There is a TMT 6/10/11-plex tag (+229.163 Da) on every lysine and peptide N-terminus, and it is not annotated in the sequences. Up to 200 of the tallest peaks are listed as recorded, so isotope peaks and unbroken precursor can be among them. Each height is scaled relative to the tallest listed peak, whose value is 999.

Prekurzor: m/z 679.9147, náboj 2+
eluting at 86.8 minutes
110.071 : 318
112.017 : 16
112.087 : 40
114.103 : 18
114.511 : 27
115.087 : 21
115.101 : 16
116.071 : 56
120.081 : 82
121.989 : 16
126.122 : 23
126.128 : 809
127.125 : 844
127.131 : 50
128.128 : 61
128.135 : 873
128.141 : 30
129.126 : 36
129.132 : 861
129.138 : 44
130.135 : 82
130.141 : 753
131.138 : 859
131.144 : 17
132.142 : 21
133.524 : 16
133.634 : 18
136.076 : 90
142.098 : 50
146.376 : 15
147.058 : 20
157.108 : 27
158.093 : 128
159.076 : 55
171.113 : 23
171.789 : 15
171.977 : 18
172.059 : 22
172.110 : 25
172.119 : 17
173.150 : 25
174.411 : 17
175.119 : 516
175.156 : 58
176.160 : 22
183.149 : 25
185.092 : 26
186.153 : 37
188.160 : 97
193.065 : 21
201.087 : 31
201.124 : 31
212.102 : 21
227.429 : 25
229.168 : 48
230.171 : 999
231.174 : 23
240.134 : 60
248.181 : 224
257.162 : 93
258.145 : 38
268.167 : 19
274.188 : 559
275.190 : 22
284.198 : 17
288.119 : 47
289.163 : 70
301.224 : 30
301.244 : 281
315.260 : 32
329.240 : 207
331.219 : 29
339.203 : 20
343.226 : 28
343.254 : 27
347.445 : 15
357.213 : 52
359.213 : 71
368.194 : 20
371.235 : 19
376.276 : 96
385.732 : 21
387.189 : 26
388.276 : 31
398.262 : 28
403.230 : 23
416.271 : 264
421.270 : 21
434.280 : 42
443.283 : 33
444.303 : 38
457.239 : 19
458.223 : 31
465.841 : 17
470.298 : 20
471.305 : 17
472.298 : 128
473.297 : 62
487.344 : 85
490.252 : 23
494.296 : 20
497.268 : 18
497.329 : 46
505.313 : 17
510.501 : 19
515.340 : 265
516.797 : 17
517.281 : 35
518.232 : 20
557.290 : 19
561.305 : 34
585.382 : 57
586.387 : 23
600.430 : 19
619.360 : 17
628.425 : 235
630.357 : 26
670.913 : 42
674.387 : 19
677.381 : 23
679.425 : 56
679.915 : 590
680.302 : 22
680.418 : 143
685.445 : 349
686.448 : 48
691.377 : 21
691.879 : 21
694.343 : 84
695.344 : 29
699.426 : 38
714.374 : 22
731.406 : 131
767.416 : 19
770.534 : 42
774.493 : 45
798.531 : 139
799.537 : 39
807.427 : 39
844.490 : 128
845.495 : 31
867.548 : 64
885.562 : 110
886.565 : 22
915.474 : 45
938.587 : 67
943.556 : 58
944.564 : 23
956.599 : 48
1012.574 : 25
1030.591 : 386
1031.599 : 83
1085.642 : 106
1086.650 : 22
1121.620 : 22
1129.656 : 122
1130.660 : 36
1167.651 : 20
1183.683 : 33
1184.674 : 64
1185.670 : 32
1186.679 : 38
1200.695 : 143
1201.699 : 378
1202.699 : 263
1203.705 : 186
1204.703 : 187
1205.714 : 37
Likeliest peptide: VSVIGLSAEVR [high]
Formula: C57[13C]4H108N15[15N]O18
Precursor mass error: +1.2 ppm
Matched intensity: 72%
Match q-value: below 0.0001
Neutral mass: 1357.815 Da
Residues whose order the peaks leave open: none
Peak labels:
- R-NH3 immonium, 112.087
- reporter ion, 126.122
- reporter ion, 126.128
- reporter ion, 127.125
- reporter ion, 127.131
- reporter ion, 128.128
- reporter ion, 128.135
- reporter ion, 128.141
- reporter ion, 129.126
- reporter ion, 129.132
- reporter ion, 129.138
- reporter ion, 130.135
- reporter ion, 130.141
- reporter ion, 131.138
- reporter ion, 131.144
- reporter ion isotope, 132.142
- y1-H2O, 157.108
- y1-NH3, 158.093
- int. SA, 159.076
- int. IG, 171.113
- y1, 175.119
- int. AE, 201.087
- int. LS, 201.124
- intact tag, 230.171
- intact tag isotope, 231.174
- int. GLS-H2O, 240.134
- y2-NH3, 257.162
- int. GLS, 258.145
- y2, 274.188
- y2 isotope, 275.190
- int. IGL, 284.198
- int. SAE, 288.119
- a1, 301.244
- b1, 329.240
- int. SVIG, 357.213
- int. SAEV, 387.189
- a2, 388.276
- b2-H2O, 398.262
- y3, 403.230
- b2, 416.271
- y4-NH3, 457.239
- a3, 487.344
- b3-H2O, 497.329
- b3, 515.340
- y5, 561.305
- a4, 600.430
- b4, 628.425
- prec-H2O++, 670.913
- y6, 674.387
- prec++, 679.915
- prec++ isotope, 680.418
- b5, 685.445
- b5 isotope, 686.448
- y7-NH3, 714.374
- y7, 731.406
- a6, 770.534
- b6, 798.531
- b6 isotope, 799.537
- y8, 844.490
- y8 isotope, 845.495
- b7-H2O, 867.548
- b7, 885.562
- b7 isotope, 886.565
- b8-H2O, 938.587
- y9, 943.556
- y9 isotope, 944.564
- b8, 956.599
- y10-H2O, 1012.574
- y10, 1030.591
- y10 isotope, 1031.599
- b9, 1085.642
- b9 isotope, 1086.650

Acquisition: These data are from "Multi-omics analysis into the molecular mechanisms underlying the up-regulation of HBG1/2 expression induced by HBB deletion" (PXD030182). The sample originates from Homo sapiens. The proteins underwent trypsin digestion. Instrument: LTQ Orbitrap; fragmentation: HCD.